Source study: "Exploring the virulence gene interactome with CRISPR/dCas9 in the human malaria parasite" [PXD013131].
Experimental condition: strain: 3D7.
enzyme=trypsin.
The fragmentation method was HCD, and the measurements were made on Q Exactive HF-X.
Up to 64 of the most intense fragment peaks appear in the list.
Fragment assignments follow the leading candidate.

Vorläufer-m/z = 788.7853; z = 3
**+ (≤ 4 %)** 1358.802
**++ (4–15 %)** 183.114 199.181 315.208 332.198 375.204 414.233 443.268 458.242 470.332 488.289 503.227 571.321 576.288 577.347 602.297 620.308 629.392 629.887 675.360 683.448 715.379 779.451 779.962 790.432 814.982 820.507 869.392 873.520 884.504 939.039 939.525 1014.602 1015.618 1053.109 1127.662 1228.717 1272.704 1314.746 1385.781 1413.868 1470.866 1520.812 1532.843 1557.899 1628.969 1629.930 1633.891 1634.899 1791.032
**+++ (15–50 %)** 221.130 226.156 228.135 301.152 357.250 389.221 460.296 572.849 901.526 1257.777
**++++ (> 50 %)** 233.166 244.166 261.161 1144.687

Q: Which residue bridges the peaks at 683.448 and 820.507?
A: A gap of 137.059 fits histidine (H), residue mass 137.059.

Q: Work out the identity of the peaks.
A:
y2 244.166
y3 357.250
y4 470.332
y6 683.448
y7 820.507
y10 1144.687
y10^2 572.849
y11 1257.777
y11^2 629.392
y13 1413.868
y16 1628.969
y16^2 814.982
y18^2 939.039
b2 261.161
b3 332.198
b4 389.221
b5 488.289
y2-H2O 226.156
y10-NH3 1127.662
b6-H2O 571.321
a2 233.166
a5 460.296
NI internal 228.135
SGGV internal 301.152
PNIHN internal 576.288
PNIHNV internal 675.360

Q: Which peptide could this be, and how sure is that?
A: FLAGVTFASGGVLPNIHNVLLPK, probability 99%

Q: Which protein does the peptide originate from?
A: Histone H2A (P40282), residues 97 to 119.

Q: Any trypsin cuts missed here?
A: None present.